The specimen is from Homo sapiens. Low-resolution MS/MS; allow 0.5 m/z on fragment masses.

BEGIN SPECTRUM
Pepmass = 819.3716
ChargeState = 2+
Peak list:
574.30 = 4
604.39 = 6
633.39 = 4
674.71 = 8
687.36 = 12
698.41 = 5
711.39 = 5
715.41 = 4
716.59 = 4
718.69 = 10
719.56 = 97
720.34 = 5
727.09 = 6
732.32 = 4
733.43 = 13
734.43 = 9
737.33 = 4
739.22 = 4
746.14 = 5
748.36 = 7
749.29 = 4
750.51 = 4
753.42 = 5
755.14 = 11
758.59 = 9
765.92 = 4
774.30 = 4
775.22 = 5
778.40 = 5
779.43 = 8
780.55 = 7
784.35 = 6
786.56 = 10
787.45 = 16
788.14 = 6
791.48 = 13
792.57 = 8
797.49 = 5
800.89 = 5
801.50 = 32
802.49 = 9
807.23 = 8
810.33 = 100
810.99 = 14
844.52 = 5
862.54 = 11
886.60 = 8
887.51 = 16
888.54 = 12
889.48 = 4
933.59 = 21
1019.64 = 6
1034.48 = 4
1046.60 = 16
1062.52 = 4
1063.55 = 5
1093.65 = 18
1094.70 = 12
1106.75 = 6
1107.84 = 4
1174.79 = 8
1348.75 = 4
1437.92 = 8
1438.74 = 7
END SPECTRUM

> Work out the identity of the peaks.
574.30	b5-H2O
604.39	y5
687.36	b6-H2O
715.41	y6-H2O
733.43	y6
755.14	y13^2
810.33	prec-H2O^2
844.52	y7-H2O
862.54	y7
887.51	b8-H2O
933.59	y8
1034.48	b9
1046.60	y9
1174.79	y10
1348.75	y12

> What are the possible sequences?
EC(cam)SSQLAEEEEKAK (confidence 99%)

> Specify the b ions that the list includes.
b9.

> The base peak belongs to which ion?
At m/z 810.33 the ion is prec-H2O^2, which denotes the whole peptide after loss of water.